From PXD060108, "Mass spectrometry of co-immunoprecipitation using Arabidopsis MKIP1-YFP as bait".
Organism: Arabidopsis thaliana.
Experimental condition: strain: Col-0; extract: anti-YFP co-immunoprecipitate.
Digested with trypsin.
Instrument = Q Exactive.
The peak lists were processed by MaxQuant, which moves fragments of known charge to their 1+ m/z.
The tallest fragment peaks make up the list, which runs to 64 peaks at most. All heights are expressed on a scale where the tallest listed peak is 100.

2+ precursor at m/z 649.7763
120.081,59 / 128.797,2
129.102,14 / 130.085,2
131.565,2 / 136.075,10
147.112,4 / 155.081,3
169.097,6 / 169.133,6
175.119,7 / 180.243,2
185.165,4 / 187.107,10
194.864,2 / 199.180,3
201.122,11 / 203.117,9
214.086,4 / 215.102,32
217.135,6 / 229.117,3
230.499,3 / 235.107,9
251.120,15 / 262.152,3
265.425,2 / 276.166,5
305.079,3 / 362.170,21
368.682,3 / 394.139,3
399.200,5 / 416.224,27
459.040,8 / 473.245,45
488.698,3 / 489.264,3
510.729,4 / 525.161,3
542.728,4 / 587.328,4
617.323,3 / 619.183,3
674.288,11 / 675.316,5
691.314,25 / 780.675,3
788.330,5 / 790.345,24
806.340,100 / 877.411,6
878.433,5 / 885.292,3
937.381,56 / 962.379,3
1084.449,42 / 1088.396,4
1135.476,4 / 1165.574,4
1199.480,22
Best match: VDFMDW[Dioxidation]GPGSR
Estimated probability: 90%
Alternative assignments: none
Elemental formula: C56H79N15O19S
Theoretical neutral mass: 1297.5397 Da
Precursor error: -1.3 ppm
Residues the ladder does not order: P8-G9
Interpreted peaks: 120.081 = imm(F), 155.081 = int GP, 175.119 = y1, 187.107 = a2, 215.102 = b2, 262.152 = y2, 362.170 = b3, 394.139 = int DFM, 399.200 = y4-NH3, 416.224 = y4, 473.245 = y5, 542.728 = y9++, 674.288 = y6-NH3, 691.314 = y6, 788.330 = y7-H2O, 806.340 = y7, 937.381 = y8, 1084.449 = y9, 1199.480 = y10